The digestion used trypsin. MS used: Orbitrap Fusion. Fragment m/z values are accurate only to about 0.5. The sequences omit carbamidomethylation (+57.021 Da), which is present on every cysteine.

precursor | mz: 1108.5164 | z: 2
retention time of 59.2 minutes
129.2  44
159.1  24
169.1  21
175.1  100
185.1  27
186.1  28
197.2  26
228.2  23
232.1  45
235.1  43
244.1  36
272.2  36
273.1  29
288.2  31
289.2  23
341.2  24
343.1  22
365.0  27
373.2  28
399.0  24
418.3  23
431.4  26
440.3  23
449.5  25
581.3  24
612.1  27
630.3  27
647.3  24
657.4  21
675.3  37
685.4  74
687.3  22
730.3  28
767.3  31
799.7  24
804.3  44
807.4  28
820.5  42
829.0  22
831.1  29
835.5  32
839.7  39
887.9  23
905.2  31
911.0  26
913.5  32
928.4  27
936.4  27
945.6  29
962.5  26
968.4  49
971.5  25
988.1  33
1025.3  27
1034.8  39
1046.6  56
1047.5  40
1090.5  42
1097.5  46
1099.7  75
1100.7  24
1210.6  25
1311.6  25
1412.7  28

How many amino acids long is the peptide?
A total of 19 residues.

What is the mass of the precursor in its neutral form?
2215.018 Da, the result of (m/z minus 1.00728) times 2.

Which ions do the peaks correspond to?
- 175.1: y1
- 581.3: y4
- 767.3: y6
- 968.4: y8
- 1097.5: y9
- 1210.6: y10
- 1311.6: y11
- 1412.7: y12
- 913.5: y15²⁺
- 675.3: b6
- 804.3: b7
- 905.2: b8
- 373.2: b4-H2O
- 657.4: b6-H2O
- 129.2: a2
- 647.3: a6
- 1099.7: precursor-H2O²⁺

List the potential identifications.
VGFSFHETTIESNSVNEYR, probability 99%